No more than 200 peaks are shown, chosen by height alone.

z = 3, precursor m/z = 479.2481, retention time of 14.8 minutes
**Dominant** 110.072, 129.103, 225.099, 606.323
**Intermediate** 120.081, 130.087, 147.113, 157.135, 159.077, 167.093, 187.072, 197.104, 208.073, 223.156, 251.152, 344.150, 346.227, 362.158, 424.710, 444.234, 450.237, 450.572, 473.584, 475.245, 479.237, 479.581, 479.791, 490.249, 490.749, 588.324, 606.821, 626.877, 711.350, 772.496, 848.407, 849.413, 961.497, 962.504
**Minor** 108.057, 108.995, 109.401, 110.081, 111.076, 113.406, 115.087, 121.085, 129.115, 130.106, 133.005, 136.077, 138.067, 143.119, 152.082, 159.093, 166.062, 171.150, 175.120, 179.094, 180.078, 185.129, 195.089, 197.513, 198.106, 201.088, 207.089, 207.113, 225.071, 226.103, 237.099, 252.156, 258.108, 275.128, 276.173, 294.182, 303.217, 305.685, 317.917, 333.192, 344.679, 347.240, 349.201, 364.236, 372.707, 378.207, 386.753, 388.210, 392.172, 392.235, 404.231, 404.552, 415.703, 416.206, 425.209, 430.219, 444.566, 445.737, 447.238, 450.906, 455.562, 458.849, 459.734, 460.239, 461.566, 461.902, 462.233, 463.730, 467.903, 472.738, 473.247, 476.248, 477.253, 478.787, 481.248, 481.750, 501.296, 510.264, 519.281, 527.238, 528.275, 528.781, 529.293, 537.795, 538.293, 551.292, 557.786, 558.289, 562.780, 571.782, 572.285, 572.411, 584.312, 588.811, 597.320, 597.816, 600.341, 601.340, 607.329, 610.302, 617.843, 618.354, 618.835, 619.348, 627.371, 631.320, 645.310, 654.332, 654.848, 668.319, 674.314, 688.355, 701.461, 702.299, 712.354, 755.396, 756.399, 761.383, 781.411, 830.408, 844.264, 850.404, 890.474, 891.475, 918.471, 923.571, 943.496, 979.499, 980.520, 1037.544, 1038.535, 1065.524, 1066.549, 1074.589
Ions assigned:
- 147.113: y1
- 294.182: y2
- 610.302: y4
- 711.350: y5
- 848.407: y6
- 424.710: y6++
- 961.497: y7
- 481.248: y7++
- 1074.589: y8
- 537.795: y8++
- 606.323: y9++
- 404.552: y9+++
- 450.237: y10+++
- 225.099: b2
- 362.158: b3
- 475.245: b4
- 588.324: b5
- 979.499: b8
- 490.249: b8++
- 571.782: b9++
- 645.310: b10++
- 129.103: y1-H2O
- 130.087: y1-NH3
- 276.173: y2-H2O
- 830.408: y6-H2O
- 415.703: y6-H2O++
- 943.496: y7-H2O
- 472.738: y7-NH3++
- 528.781: y8-H2O++
- 597.320: y9-H2O++
- 207.089: b2-H2O
- 344.150: b3-H2O
- 562.780: b9-H2O++
- 197.104: a2
- 473.247: p-H2O+++
- 223.156: int HL-CO
- 251.152: int HL
- 275.128: int HH
- 364.236: int HLL
- 388.210: int HHL
- 392.172: int HTH(+15.99)
- 501.296: int HHLL
- 110.072: imm H
- 120.081: imm F
- 136.077: imm Y
- 111.076: imm H M+1
- 121.085: imm F M+1
- 130.106: y1-H2O M+1
- 198.106: a2 M+1
- 226.103: b2 M+1
- 252.156: int HL M+1
- 416.206: y6-H2O++ M+1
- 425.209: y6++ M+1
- 450.572: y10+++ M+1
- 450.906: y10+++ M+2
- 473.584: p-H2O+++ M+1
- 476.248: b4 M+1
- 481.750: y7++ M+1
- 490.749: b8++ M+1
- 538.293: y8++ M+1
- 572.285: b9++ M+1
- 606.821: y9++ M+1
- 712.354: y5 M+1
- 849.413: y6 M+1
- 962.504: y7 M+1
Rank 1: SHHLLHTH(+15.99)YFK [good, 85%]; something else [speculative, 15%]
Molecular formula: C67H94N20O16; Calculated monoisotopic mass: 1434.7157 Da; Precursor mass error: +4.7 ppm; Intensity explained: 62%; Backbone bonds with an ion: 10 of 10; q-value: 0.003; Protein match: NADH:ubiquinone oxidoreductase (C3Y92_00840, A0A4V0YQC9); Position in protein: 571-581; Neutral mass: 1434.722 Da; Residues whose order the peaks leave open: none

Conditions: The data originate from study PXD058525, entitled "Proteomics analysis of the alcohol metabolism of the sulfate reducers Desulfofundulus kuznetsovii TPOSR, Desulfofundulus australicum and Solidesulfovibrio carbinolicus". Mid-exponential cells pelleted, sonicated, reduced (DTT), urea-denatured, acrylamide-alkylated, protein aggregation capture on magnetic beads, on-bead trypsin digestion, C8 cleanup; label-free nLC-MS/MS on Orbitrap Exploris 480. Conditions of this sample: material: cells; genotype: wild type; treatment: electron donor: methanol; dose: 20 mM; medium: sulfate basal medium with cobalt and vitamin B12; time: mid-exponential phase. Digested with trypsin. Recorded with HCD fragmentation (instrument: Orbitrap Exploris 480).